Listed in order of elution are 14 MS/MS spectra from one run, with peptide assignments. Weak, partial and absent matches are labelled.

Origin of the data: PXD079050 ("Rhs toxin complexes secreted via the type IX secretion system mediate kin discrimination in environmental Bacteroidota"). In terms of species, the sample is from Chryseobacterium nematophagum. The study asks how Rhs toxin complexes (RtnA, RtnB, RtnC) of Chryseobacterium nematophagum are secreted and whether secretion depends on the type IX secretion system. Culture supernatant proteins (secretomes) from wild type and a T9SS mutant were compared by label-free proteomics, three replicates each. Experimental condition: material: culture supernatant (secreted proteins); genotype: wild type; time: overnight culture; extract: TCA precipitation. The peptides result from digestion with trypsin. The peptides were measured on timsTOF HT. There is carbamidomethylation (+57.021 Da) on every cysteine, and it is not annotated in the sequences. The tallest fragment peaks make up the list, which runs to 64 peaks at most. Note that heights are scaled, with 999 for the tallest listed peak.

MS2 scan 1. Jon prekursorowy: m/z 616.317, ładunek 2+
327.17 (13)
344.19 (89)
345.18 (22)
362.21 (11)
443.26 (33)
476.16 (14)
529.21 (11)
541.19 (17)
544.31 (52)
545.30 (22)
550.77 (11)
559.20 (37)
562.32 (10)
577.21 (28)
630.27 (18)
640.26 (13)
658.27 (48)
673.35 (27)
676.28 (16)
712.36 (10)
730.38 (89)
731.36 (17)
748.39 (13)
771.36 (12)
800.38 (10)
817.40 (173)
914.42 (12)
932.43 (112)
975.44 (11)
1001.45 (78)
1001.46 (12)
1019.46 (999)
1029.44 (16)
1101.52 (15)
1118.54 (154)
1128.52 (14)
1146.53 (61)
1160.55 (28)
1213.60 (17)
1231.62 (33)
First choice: IVSDSGETVNT(-h2o)K, 0.55 or IVSDSGE(-h2o)TVNTK, 0.15 or IVSDS(-h2o)GETVNTK, 0.10 or IVSDSGET(-h2o)VNTK, 0.10
Peak assignments, assuming the first:
y3-NH3: 327.17
y3: 344.19
y4: 443.26
y5: 544.31
y11-H2O^2: 550.77
y6: 673.35
y7: 730.38
b8-H2O: 771.36
y8-NH3: 800.38
y8: 817.40
y9-H2O: 914.42
y9: 932.43
y10-H2O: 1001.45
y10: 1019.46
y11-NH3: 1101.52
y11: 1118.54
precursor: 1231.62

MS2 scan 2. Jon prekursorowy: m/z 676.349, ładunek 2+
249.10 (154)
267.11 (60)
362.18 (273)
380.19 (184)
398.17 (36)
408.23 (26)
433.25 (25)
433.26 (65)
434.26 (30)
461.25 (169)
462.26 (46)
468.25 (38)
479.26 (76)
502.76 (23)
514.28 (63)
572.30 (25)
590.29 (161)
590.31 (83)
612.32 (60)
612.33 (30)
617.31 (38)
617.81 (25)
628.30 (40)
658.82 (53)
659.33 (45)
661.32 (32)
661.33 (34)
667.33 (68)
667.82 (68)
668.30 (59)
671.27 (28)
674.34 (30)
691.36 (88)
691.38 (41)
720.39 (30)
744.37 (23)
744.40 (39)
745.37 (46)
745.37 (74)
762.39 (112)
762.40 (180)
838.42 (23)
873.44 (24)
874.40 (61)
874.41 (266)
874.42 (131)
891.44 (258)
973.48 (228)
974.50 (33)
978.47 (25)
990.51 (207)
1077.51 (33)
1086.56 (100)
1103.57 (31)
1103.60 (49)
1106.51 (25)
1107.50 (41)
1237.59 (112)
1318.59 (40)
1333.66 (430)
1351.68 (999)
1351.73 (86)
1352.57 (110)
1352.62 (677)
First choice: E(-h2o)HLVEATNTEVK, 0.80 or something else, 0.20
Peak assignments:
b2: 249.10
b3: 362.18
b4: 461.25
internal HLVE: 479.26
y5-H2O: 572.30
b5: 590.29
y5: 590.31
y11-NH3^2: 612.32
b6: 661.33
precursor-H2O^2: 667.33
y6-NH3: 674.34
y6: 691.36
b7-H2O: 744.37
y7-H2O: 744.40
y7-NH3: 745.37
b7: 762.39
y7: 762.40
y8-H2O: 873.44
y8-NH3: 874.41
y8: 891.44
y9-NH3: 973.48
y9: 990.51
y10-NH3: 1086.56
y10: 1103.60
b10: 1106.51
precursor: 1351.68

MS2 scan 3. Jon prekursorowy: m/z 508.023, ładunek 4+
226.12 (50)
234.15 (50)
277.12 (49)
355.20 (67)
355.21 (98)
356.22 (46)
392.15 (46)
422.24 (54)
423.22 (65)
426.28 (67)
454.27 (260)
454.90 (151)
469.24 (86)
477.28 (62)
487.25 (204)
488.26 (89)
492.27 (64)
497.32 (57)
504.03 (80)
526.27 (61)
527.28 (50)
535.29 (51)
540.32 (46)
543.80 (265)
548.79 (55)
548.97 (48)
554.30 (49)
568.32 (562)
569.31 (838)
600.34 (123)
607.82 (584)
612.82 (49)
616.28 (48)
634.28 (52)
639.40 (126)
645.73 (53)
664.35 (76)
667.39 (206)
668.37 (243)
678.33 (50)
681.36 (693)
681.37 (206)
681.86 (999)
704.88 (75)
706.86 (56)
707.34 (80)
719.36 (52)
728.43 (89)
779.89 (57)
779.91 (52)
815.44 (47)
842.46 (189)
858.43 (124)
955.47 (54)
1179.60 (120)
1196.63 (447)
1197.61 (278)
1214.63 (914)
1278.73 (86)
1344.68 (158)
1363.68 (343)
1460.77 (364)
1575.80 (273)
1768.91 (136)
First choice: RPTVN(deam)VFEN(deam)KNKIENPK, 0.80 or RPTVN(deam)VFENKN(deam)KIENPK, 0.15
Peak assignments, assuming the first:
internal FE: 277.12
b3: 355.21
internal FEN(deam): 392.15
a4: 426.28
b4: 454.27
y4-H2O: 469.24
y8-NH3^2: 477.28
y4: 487.25
b5: 569.31
y5: 600.34
y10^2: 607.82
b6: 668.37
y11^2: 681.36
y11^2 13C: 681.86
b12-NH3^2: 706.86
y6: 728.43
y13-NH3^2: 779.89
b7: 815.44
y7: 842.46
y10-H2O: 1196.63
y10-NH3: 1197.61
y10: 1214.63
y11-NH3: 1344.68
y12: 1460.77
y13: 1575.80
b15-NH3: 1768.91

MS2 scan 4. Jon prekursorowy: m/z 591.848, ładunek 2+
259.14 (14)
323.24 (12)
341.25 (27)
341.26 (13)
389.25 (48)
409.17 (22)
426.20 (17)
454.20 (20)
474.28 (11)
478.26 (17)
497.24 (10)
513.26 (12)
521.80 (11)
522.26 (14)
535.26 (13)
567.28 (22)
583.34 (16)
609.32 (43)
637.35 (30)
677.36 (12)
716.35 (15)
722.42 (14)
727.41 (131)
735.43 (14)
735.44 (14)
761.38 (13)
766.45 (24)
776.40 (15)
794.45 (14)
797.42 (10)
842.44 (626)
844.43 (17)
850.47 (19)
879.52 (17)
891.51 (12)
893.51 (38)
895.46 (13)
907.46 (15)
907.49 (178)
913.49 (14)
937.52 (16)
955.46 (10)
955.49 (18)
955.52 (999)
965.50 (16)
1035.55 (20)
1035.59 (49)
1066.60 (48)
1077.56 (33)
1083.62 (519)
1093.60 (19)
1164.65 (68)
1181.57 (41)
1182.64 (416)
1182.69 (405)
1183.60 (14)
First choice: VKIDN(-nh3)QIITR, 0.50 or VKIDNQ(-nh3)IITR, 0.25 or something else, 0.25
Peak assignments, assuming the first:
y2-NH3: 259.14
b3-H2O: 323.24
b3: 341.25
y3: 389.25
y8^2: 478.26
precursor-NH3^2: 583.34
y6: 727.41
a7: 766.45
b7: 794.45
y7: 842.44
y8-H2O: 937.52
y8: 955.52
y9-NH3: 1066.60
y9: 1083.62
precursor: 1182.69

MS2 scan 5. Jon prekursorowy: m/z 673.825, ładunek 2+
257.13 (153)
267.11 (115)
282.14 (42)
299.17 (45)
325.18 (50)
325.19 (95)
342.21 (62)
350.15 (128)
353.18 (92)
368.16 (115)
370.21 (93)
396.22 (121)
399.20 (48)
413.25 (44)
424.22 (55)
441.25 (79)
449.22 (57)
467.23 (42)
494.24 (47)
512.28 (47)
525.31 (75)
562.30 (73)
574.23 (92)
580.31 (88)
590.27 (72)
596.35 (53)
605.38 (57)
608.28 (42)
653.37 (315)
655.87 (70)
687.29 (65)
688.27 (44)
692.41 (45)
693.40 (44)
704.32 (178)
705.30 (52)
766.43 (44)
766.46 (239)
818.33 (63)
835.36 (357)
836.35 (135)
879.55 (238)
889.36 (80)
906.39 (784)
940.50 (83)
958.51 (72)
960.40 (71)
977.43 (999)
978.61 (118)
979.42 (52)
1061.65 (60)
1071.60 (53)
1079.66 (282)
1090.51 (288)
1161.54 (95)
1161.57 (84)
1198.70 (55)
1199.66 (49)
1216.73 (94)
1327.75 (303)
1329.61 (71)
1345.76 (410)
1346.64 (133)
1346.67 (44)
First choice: none found

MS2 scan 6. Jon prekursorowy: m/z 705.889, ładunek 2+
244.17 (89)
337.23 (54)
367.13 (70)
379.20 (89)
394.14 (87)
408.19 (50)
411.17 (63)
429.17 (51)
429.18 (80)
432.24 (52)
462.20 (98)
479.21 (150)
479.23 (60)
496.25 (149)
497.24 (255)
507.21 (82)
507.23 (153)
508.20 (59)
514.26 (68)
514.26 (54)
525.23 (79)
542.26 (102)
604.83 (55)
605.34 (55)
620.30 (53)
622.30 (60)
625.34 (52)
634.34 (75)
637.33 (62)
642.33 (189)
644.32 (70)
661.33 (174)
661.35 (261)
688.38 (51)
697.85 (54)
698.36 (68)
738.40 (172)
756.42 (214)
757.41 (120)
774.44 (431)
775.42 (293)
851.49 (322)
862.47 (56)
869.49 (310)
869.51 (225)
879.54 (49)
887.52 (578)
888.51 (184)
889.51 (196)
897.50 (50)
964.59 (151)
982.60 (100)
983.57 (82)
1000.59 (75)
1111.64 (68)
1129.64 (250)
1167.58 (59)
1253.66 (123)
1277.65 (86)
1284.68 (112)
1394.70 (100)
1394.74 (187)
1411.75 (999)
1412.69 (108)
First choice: AN(-nh3)NQIILQTSTPK, 0.30 or ANN(-nh3)QIILQTSTPK, 0.30 or ANNQ(-nh3)IILQTSTPK, 0.15 or something else, 0.25
Peak assignments, assuming the first:
y2: 244.17
b4-NH3: 394.14
b4: 411.17
y4: 432.24
b5-NH3: 507.23
b6-NH3: 620.30
b6: 637.33
y6-NH3: 644.32
y6: 661.35
y7-H2O: 756.42
y7-NH3: 757.41
y7: 774.44
y8-H2O: 869.51
y8: 887.52
y9-H2O: 982.60
y9-NH3: 983.57
y9: 1000.59
y10-NH3: 1111.64
b11: 1167.58

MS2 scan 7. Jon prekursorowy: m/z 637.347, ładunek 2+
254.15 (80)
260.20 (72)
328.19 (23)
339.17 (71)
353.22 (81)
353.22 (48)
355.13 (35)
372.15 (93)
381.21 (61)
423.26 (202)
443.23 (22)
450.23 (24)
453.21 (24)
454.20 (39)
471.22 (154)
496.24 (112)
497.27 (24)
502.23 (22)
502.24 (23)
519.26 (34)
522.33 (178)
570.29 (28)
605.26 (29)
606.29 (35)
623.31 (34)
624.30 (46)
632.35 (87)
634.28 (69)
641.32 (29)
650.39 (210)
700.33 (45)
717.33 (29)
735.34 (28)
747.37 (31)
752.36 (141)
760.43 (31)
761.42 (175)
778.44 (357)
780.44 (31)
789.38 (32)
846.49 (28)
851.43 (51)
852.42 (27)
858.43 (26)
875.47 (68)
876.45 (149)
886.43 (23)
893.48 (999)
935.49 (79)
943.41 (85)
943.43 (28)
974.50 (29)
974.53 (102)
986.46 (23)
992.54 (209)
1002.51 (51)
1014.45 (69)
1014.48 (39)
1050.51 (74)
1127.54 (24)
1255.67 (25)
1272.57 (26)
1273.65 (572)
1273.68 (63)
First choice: EGIVN(-nh3)QQVYLK, 0.75 or something else, 0.25
Peak assignments:
y2: 260.20
b4-H2O: 381.21
y3: 423.26
internal VN(-nh3)QQ: 453.21
b5: 496.24
internal QQVY: 519.26
y4: 522.33
b6-H2O: 606.29
b6: 624.30
y5: 650.39
b7-NH3: 735.34
b7: 752.36
y6-NH3: 761.42
y6: 778.44
b8: 851.43
y7-NH3: 858.43
y7: 875.47
y8: 974.53
b9: 1014.48
precursor: 1273.68

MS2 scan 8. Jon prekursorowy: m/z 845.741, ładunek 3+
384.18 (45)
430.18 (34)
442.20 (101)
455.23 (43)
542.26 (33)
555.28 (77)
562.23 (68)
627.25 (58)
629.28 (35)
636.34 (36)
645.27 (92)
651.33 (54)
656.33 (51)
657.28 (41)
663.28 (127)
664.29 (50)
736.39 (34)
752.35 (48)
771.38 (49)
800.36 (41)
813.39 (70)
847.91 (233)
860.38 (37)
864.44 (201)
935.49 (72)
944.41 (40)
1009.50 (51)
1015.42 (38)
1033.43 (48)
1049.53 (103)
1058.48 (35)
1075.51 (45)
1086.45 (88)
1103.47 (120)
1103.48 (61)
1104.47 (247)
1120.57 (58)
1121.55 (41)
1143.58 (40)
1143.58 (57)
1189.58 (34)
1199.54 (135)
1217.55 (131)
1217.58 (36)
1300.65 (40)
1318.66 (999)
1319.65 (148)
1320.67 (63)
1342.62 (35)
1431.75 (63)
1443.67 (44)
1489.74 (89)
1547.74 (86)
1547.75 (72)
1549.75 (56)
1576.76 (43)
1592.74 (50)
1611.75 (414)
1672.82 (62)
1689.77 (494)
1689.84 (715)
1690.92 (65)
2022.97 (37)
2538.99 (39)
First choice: TCSVNTPTGN(deam)AIPTANAGADYTIPK, 0.85 or something else, 0.15
Molecular formula: C107H171N29O40S
Matched intensity: 43%
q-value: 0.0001
Peak assignments:
b4-H2O: 430.18
internal PTGN(deam)A: 442.20
internal PTANA: 455.23
internal PTGN(deam)AI: 555.28
b5: 562.23
b6-H2O: 645.27
y13-NH3^2: 651.33
b6: 663.28
y6: 736.39
y8: 864.44
y9: 935.49
b10-H2O: 1015.42
b10: 1033.43
y10: 1049.53
b11-H2O: 1086.45
b11: 1104.47
y11: 1120.57
b12-H2O: 1199.54
b12: 1217.55
y24^2: 1217.58
y13-H2O: 1300.65
y13: 1318.66
y14: 1431.75

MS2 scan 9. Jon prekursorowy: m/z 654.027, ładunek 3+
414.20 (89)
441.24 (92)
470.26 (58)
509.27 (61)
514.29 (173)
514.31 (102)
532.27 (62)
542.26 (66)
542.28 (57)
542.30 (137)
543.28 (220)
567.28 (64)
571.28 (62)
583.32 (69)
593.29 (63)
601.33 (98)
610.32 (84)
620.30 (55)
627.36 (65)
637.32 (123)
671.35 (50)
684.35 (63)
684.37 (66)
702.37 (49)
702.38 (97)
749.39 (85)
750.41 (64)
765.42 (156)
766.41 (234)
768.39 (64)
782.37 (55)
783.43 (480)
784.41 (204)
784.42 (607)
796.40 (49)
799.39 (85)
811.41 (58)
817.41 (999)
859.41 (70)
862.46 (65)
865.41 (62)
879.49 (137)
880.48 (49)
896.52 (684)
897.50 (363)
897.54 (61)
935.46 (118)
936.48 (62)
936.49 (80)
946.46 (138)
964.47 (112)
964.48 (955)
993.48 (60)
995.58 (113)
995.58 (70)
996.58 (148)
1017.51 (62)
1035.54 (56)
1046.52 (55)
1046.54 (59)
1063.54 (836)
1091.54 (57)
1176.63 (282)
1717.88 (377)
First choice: KAVNTSTDFVIQLDN(-nh3)AIK, 0.30 or KAVNTSTDFVIQ(-nh3)LDNAIK, 0.05 or something else, 0.65
Peak assignments, assuming the first:
internal IQLD: 470.26
b5: 514.31
b10^2: 532.27
y5: 543.28
b6-H2O: 583.32
b6: 601.33
b7-H2O: 684.37
b7: 702.38
y7-H2O: 766.41
y7: 784.42
b8-H2O: 799.39
b8: 817.41
y8-H2O: 879.49
y8-NH3: 880.48
y8: 897.50
a9: 936.48
b9-H2O: 946.46
b9: 964.47
y9: 996.58
a10: 1035.54
b10-NH3: 1046.52
b10: 1063.54
b11: 1176.63

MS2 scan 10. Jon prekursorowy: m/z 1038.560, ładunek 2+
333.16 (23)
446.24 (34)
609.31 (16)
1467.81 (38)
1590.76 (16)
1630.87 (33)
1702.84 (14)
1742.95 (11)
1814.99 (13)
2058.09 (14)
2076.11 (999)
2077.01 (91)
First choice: NFAIYPNPSKDEVN(deam)ILLK, 0.70 or NFAIYPN(deam)PSKDEVNILLK, 0.15 or something else, 0.15
Peak assignments, assuming the first:
b3: 333.16
b4: 446.24
b5: 609.31
y13: 1467.81
b14: 1590.76
y14: 1630.87
y16: 1814.99
precursor: 2076.11

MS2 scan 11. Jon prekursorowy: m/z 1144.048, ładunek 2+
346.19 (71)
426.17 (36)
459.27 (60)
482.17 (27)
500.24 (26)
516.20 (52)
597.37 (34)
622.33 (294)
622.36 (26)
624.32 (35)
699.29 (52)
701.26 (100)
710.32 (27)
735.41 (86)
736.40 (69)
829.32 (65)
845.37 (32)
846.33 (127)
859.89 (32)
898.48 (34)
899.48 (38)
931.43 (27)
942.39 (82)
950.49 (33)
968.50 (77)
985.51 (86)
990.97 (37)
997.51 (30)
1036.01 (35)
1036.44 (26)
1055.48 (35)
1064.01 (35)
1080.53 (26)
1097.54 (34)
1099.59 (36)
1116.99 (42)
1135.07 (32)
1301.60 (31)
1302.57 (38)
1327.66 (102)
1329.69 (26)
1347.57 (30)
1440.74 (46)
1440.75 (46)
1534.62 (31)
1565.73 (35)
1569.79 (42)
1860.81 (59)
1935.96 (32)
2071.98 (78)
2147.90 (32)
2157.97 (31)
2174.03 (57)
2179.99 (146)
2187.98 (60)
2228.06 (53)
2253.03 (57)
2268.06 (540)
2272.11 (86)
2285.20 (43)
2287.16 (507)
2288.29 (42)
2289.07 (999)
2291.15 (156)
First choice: NTN(deam)GQAMQ(deam)IDNLSYIYLGNR, 0.60 or NTNGQ(deam)AMQ(deam)IDNLSYIYLGNR, 0.20 or NTNGQ(deam)AMQIDNLSYIYLGNR isolated at M+1, 0.15
From protein: RHS repeat-associated core domain-containing protein (D1632_15395, A0A3M7L9P9)
Residues: 651-670
Protein's organism: Chryseobacterium nematophagum
Peak assignments, assuming the first:
y3: 346.19
y4: 459.27
b5: 516.20
y5: 622.33
b7-NH3: 701.26
y6: 735.41
b8-H2O: 829.32
y7: 898.48
y7 13C: 899.48
b9-H2O: 942.39
y8: 985.51
b12: 1302.57
y11: 1327.66
y12: 1440.74
y13: 1569.79
y18: 2071.98

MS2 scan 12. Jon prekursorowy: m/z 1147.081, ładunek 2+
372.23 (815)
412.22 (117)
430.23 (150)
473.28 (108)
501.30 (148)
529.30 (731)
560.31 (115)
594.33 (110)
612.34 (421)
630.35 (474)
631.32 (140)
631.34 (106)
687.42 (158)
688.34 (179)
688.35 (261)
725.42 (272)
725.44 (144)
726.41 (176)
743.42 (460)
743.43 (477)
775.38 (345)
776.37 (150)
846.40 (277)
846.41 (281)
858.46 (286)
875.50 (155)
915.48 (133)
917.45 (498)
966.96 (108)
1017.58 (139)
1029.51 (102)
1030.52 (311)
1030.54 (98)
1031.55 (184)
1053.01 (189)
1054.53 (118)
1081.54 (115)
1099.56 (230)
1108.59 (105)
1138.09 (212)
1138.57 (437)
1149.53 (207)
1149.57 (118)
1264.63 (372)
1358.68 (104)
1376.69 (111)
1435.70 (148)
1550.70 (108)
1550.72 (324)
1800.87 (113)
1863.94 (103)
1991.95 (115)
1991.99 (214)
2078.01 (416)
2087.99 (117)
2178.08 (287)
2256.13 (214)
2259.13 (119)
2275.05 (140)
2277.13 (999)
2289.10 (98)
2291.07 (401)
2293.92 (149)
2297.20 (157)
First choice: ITSQVTLN(deam)GNAYIAASGCVPQK, 0.99
Molecular formula: C98H161N27O34S
Matched intensity: 53%
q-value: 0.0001
Peak assignments:
y3: 372.23
b4-H2O: 412.22
b4: 430.23
a5: 501.30
b5: 529.30
b6-H2O: 612.34
b6: 630.35
y5: 631.32
y6: 688.35
b7-H2O: 725.42
b7-NH3: 726.41
b7: 743.43
y7: 775.38
y8: 846.41
b8: 858.46
b9: 915.48
y9: 917.45
b10: 1029.51
y10: 1030.54
y21-H2O^2: 1081.54
precursor-H2O^2: 1138.09
precursor-NH3^2: 1138.57
y12: 1264.63
b13-H2O: 1358.68
b13: 1376.69
y14: 1435.70
y15: 1550.72
y18: 1863.94
y19: 1991.99

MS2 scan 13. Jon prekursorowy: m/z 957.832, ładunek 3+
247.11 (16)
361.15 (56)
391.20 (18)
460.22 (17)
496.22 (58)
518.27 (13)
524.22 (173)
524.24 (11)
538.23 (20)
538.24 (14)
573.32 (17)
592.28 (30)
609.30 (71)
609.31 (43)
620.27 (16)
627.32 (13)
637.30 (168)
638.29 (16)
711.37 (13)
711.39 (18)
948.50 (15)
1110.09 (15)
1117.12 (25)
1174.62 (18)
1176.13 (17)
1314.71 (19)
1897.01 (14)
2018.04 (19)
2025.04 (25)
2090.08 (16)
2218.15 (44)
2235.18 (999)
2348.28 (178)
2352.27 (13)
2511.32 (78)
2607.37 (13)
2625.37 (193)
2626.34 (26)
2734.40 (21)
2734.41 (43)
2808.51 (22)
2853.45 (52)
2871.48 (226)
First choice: M(ox)VNYIPIEGMVSQ(deam)NVLNKIHNIQ(deam)AK, 0.15 or M(ox)VNYIPIEGMVSQ(deam)NVLNKIHN(deam)IQAK, 0.15 or M(ox)VNYIPIEGMVSQN(deam)VLNKIHNIQ(deam)AK, 0.15 or M(ox)VNYIPIEGMVSQN(deam)VLNKIHN(deam)IQAK, 0.10 or something else, 0.45
Peak assignments, assuming the first:
b2: 247.11
b3: 361.15
internal NYI: 391.20
b4-CH4SO: 460.22
a4: 496.22
b4: 524.22
a5: 609.30
b5-NH3: 620.27
internal PIEGMV: 627.32
b5: 637.30
y6: 711.37
y17^2: 948.50
y18: 2025.04
y20-NH3: 2218.15
y20: 2235.18
y21: 2348.28
y22: 2511.32
y23-H2O: 2607.37
y23: 2625.37
precursor: 2871.48

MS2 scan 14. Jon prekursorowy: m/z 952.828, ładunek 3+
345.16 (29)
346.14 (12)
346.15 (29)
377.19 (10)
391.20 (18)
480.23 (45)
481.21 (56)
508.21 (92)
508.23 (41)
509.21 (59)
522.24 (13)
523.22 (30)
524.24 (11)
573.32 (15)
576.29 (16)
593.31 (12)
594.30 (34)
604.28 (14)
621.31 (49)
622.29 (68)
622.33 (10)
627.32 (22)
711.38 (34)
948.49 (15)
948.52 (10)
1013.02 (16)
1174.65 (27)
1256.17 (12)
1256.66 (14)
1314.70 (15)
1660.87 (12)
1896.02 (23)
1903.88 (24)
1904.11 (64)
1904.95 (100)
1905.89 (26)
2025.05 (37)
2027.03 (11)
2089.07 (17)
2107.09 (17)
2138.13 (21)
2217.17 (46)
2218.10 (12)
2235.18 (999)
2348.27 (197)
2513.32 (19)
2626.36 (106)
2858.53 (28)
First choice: MVN(deam)YIPIEGMVSQ(deam)NVLNKIHNIEAK, 0.35 or MVN(deam)YIPIEGMVSQN(deam)VLNKIHNIEAK, 0.25 or MVN(deam)YIPIEGMVSQNVLN(deam)KIHNIEAK, 0.25 or something else, 0.15
From protein: DUF4403 family protein (D1632_02545, A0A3M7LI18)
Residues: 167-191
Protein's organism: Chryseobacterium nematophagum
Peak assignments, assuming the first:
b3: 346.15
a4: 481.21
b4: 509.21
a5: 594.30
b5-H2O: 604.28
b5: 622.29
internal PIEGMV: 627.32
y6: 711.38
y17^2: 948.49
y18^2: 1013.02
y21^2: 1174.65
y22^2: 1256.17
y17: 1896.02
y18: 2025.05
y19: 2138.13
y20-H2O: 2217.17
y20: 2235.18
y21: 2348.27
y23: 2626.36